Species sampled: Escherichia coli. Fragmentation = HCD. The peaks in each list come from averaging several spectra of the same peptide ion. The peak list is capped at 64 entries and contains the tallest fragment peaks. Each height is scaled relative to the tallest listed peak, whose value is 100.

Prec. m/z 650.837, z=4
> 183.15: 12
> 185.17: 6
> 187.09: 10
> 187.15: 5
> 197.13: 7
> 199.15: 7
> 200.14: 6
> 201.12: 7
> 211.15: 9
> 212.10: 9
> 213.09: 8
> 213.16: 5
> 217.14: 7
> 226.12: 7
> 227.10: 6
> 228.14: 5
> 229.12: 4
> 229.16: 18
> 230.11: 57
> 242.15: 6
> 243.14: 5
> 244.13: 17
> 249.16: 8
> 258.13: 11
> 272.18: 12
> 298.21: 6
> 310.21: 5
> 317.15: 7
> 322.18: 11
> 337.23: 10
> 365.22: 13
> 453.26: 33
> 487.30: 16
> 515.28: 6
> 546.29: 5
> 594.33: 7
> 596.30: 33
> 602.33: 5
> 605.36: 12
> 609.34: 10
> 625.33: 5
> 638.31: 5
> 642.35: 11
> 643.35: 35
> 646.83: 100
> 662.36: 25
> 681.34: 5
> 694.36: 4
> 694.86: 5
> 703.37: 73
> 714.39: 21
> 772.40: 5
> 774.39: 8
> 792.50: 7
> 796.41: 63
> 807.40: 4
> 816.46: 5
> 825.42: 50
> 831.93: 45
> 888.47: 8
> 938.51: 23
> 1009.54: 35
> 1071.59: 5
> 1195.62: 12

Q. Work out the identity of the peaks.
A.
  487.30 y4+
  602.33 y5+ +D
  453.26 y7++ +FR
  596.30 y10++ +GND
  646.83 y11++ +T
  703.37 y12++ +I
  796.41 y13++ +W
  831.93 y14++ +A
  888.47 y15++ +I
  515.28 b5+
  662.36 b6+ +F
  825.42 b7+ +Y
  938.51 b8+ +I
  1009.54 b9+ +A
  1195.62 b10+ +W
  638.31 y11-NH3++
  694.36 y12-H2O++
  694.86 y12-NH3++
  201.12 internal DL-CO
  229.12 internal DL
  258.13 internal AW

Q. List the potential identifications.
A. KGDTLFYIAWITGNDFRDLAQR [very high]